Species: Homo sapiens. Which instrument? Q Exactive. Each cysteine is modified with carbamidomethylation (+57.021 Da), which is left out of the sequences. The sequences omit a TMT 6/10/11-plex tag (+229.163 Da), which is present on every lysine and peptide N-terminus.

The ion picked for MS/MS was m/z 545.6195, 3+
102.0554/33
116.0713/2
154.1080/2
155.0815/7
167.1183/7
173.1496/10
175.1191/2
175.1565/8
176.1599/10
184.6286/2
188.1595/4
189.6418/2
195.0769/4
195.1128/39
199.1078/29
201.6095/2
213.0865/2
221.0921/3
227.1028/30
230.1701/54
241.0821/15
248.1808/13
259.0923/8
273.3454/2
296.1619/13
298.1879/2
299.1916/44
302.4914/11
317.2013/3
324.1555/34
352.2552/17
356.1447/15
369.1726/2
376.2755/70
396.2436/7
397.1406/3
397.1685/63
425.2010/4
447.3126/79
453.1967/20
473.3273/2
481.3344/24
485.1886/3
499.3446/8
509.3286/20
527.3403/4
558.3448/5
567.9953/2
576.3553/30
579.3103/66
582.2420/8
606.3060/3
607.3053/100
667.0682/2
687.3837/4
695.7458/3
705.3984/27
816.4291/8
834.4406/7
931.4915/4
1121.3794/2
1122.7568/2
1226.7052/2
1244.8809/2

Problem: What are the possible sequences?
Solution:
- S[Phospho]PLPPEEEAK, near certain, 99%

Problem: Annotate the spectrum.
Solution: {"b3": 607.31, "y2": 447.31, "y1": 376.28, "a3": 579.31, "b1": 397.17, "tag ion": 230.17, "internal PP": 195.11, "internal PPE": 324.16, "E immonium": 102.06, "internal PE": 227.10, "y3": 576.36, "internal PE-CO": 199.11, "y4": 705.40, "b3-H3PO4": 509.33, "internal PPEE": 453.20, "internal EE-H2O": 241.08, "internal PEE": 356.14, "internal PPEEE": 582.24, "internal EE": 259.09, "y5-H2O": 816.43, "b2-H3PO4": 396.24, "internal PP-CO": 167.12, "y5": 834.44, "y3-H2O": 558.34, "y6": 931.49, "y4-H2O": 687.38, "internal PEEE": 485.19, "a1": 369.17}

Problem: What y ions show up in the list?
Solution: y1, y2, y3, y4, y5 and y6.

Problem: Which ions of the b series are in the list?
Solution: b1 and b3.